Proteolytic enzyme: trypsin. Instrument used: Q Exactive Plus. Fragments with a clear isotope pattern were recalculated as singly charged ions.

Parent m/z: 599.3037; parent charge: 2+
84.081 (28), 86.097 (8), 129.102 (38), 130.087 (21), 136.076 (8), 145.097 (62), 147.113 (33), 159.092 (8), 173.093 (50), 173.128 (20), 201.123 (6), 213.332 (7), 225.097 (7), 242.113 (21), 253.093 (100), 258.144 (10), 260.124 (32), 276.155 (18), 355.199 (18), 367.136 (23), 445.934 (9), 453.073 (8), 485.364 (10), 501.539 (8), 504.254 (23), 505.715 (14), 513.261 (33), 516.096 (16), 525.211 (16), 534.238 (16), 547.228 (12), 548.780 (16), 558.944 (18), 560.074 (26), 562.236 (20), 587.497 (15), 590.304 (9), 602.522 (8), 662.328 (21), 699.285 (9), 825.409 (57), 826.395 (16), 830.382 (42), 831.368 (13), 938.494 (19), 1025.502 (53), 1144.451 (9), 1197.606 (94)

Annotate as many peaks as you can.
y1 +K 147.113; y2 +E 276.155; y4 +EE 534.238; y5 +K 662.328; y6 +Y 825.409; y7 +I 938.494; y8 +S 1025.502; y8^2 513.261; y9^2 +A 548.780; b2 +TA 173.093; b3 +S 260.124; y1-H2O 129.102; y1-NH3 130.087; y2-H2O 258.144; y8-H2O^2 504.254; b3-H2O 242.113; b4-H2O 355.199; a2 145.097; precursor-H2O^2 590.304; precursor 1197.606; internal-SI-CO 173.128; internal-SI 201.123; K-NH3 immonium 84.081; L/I immonium 86.097; Y immonium 136.076

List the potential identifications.
TASIYKEEEK, 0.99

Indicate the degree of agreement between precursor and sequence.
The theoretical m/z is 599.3035, which gives an error of +0.3 ppm.

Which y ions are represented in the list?
y1, y2, y4, y5, y6, y7, y8 and y9.

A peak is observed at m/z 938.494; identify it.
The peak at m/z 938.494 belongs to y7, i.e. the last 7 residues (IYKEEEK), charge 1+.

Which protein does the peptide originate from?
GLPGLI family protein (BKM63_08405, A0A1J7BW28), residues 74 to 83 (not unique: other genes encoding it, 1).